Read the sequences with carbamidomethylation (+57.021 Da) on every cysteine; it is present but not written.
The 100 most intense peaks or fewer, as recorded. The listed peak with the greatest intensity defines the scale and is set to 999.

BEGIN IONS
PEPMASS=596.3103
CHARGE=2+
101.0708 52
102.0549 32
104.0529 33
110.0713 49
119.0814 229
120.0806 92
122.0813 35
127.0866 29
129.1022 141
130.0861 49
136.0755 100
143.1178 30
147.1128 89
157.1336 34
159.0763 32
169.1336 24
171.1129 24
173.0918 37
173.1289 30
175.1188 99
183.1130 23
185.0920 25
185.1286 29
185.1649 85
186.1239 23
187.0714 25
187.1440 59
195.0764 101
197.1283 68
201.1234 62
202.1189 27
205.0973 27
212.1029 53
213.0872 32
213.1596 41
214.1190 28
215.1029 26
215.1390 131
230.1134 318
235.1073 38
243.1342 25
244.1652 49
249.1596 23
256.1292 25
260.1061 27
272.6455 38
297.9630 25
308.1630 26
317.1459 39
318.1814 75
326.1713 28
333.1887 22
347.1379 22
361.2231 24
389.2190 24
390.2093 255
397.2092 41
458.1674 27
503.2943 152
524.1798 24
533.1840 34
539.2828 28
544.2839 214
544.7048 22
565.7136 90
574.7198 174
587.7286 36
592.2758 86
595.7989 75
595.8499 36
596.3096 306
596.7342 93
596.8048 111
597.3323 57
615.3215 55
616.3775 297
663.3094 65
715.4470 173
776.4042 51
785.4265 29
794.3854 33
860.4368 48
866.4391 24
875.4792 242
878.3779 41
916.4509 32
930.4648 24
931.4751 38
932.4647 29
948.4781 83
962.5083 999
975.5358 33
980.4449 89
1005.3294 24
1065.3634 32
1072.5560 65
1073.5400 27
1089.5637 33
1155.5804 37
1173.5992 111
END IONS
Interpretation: TQSCVLIGGSR[Methyl] - weak
Precursor neutral mass: 1190.606 Da
Ions assigned:
y(9) 962.5083
b(2) 230.1134
precursor^2 596.3096
y(6) 616.3775
y(4) 390.2093
y(8) 875.4792
y(7) 715.4470
y(5) 503.2943
y(10)-H2O 1072.5560
b(2)-H2O 212.1029
immonium Q 101.0708
b(3) 317.1459
b(2)-NH3 213.0872
b(9) 916.4509
a(2) 202.1189
y(10)-NH3 1073.5400
y(3) 333.1887
int(SCV) 347.1379

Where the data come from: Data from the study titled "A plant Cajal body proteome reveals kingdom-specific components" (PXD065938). Organism: Nicotiana benthamiana. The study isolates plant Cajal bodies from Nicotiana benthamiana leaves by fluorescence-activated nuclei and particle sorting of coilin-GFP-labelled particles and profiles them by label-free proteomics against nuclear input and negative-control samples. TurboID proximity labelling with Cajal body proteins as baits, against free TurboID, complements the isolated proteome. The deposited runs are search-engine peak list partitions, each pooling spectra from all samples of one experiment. Conditions of this sample: material: leaf nuclear fractions and isolated Cajal bodies; extract: fluorescence-activated sorted nuclei and particles, crosslink reversed; method: label-free, Orbitrap Exploris 480, top20 HCD; pooled peak list. The protein sample was treated with trypsin for digestion. These are deconvoluted peaks, so an ion of higher charge, the precursor included, can appear at its 1+ m/z.